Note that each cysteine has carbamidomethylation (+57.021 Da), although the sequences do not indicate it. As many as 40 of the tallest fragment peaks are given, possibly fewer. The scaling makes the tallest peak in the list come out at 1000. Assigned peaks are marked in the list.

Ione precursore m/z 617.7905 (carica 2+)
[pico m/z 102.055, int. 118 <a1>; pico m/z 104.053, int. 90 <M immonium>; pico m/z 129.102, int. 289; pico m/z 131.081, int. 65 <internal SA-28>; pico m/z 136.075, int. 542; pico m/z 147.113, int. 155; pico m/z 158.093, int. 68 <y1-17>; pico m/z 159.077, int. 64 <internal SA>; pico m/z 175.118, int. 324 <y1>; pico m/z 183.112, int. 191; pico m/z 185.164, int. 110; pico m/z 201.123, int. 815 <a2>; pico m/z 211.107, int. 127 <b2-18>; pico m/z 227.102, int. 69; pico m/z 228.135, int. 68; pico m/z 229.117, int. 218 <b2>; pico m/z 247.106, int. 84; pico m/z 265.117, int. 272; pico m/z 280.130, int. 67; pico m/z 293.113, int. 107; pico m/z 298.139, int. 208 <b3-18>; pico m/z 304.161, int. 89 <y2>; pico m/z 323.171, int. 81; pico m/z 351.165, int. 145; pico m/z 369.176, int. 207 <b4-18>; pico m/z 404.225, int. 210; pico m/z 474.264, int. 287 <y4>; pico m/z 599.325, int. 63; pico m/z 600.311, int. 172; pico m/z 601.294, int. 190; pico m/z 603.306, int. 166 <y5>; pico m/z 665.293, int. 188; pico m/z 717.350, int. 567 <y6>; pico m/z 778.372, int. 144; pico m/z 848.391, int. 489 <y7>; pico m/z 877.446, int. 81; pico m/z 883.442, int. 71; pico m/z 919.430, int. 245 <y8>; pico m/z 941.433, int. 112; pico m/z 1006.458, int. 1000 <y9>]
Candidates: {"EVSAMNEGIER": 0.99}
PTMs: none; Chemical formula: C49H83N15O20S; Monoisotopic mass: 1233.5660 Da; Intensity explained: 60%; Bond coverage: 8 of 10; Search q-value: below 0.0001; Measured neutral mass: 1233.566 Da

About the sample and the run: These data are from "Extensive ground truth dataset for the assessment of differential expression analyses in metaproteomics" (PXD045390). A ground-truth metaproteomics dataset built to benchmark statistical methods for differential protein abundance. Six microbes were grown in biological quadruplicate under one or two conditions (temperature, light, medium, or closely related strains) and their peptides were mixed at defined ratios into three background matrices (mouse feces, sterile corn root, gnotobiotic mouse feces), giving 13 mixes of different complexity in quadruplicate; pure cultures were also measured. The digesting enzyme was trypsin. The instrument in this experiment was Orbitrap Exploris 480; ions were fragmented by HCD.